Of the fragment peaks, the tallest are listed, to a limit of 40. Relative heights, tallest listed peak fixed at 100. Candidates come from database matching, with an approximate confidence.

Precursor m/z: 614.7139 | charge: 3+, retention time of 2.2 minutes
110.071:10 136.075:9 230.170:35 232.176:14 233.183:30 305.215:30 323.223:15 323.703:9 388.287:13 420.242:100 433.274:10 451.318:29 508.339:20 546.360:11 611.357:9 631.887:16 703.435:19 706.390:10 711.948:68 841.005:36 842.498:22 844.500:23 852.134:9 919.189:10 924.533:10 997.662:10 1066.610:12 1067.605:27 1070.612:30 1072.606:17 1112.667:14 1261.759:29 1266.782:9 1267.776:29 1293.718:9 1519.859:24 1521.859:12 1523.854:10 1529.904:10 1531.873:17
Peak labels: 451.318 -> y1, 997.662 -> y3, 711.948 -> y8++, 420.242 -> b1, 703.435 -> y8-NH3++, 305.215 -> cleaved tag
Match: (tmtpro)-DPGTVANK(tmtpro)K(tmtpro) [high]
PTMs: a TMTpro tag on the N-terminus, a TMTpro tag on K8 and a TMTpro tag on K9
Calculated monoisotopic mass: 1841.1192 Da
Error: +0.3 ppm
Organism: Homo sapiens
Order not fixed by the main ion series: P2-A6, N7-K8

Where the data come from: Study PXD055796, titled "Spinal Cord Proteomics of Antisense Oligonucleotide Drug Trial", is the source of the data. Species: Homo sapiens. Sample conditions: run type: fraction series; material: spinal cord tissue; extract: high-pH reversed-phase peptide fraction; fraction: 06. The peptides come from proteins digested with trypsin. These are HCD spectra acquired on Orbitrap Astral.